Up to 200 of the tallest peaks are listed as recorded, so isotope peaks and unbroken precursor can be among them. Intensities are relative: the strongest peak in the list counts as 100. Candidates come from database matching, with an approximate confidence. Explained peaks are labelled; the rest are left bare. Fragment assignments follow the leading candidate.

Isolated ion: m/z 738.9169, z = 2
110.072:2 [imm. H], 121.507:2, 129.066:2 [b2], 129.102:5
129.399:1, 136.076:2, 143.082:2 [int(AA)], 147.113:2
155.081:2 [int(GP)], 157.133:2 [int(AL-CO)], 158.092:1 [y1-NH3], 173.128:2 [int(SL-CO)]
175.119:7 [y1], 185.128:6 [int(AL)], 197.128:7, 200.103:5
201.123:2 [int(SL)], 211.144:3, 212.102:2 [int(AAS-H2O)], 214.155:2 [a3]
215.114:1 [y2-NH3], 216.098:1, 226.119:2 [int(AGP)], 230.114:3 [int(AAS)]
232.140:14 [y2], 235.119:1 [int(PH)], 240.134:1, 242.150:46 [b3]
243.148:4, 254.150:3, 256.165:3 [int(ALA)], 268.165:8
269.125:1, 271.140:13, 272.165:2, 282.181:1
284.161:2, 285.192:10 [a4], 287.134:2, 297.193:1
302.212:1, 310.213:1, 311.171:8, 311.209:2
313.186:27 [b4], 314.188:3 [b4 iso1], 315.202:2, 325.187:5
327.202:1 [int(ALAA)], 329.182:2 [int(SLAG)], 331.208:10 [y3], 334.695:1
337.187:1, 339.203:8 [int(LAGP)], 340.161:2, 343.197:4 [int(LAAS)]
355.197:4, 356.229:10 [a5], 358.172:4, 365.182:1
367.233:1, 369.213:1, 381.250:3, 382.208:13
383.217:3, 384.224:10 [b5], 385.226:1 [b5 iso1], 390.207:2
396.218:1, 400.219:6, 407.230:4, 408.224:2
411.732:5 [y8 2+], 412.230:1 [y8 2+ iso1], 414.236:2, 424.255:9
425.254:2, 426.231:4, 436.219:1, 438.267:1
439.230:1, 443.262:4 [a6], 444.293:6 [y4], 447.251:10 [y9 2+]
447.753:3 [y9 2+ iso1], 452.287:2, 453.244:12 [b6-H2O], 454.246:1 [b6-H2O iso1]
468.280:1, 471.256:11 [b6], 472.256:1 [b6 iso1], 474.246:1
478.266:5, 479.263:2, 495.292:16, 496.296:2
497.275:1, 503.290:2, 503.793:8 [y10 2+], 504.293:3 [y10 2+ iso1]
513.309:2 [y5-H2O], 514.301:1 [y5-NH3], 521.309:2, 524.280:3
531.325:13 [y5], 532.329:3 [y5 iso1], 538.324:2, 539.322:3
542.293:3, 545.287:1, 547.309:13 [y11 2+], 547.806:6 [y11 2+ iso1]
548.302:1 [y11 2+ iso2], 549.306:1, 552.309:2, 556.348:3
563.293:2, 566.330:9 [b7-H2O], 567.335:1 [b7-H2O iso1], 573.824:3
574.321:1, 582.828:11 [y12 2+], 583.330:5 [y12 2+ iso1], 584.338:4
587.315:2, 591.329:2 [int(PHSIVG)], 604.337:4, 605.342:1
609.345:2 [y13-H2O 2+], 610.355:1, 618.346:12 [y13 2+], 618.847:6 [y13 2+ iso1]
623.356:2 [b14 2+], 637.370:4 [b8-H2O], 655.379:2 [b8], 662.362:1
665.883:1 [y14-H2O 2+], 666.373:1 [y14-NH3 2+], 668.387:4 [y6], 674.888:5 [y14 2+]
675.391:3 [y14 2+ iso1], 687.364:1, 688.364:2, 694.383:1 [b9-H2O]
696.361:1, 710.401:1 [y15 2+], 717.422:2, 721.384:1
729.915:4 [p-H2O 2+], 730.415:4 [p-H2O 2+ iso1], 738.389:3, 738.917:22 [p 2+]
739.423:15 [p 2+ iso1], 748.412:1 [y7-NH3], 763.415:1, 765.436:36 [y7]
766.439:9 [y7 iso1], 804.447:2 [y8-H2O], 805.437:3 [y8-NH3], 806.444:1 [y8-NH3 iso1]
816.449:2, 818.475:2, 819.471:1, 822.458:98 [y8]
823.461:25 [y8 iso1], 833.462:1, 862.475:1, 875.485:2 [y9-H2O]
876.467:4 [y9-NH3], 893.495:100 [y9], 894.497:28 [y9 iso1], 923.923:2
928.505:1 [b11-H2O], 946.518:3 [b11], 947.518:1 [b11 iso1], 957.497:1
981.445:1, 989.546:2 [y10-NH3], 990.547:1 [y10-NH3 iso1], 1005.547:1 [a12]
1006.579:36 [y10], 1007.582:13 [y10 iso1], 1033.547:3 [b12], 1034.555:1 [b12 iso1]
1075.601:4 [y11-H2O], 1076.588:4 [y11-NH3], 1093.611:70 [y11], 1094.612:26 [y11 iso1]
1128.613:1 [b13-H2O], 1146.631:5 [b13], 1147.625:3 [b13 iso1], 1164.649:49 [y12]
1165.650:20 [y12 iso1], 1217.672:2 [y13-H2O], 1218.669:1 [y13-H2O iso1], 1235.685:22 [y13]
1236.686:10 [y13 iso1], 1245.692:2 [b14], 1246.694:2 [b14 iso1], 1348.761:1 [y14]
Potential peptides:
  GALAASLAGPHSIVGR (confidence 99%)
Monoisotopic mass: 1475.8209 Da
Intensity explained: 80%
Bond coverage: 15 of 15
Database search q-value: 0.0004

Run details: Sample from Ursus arctos arctos. Recorded for this sample: material: blood plasma (EDTA); extract: 50K MWCO filter permeate. The digestion used trypsin. The peptide ions were fragmented by HCD; the mass spectrometer was Q Exactive HF.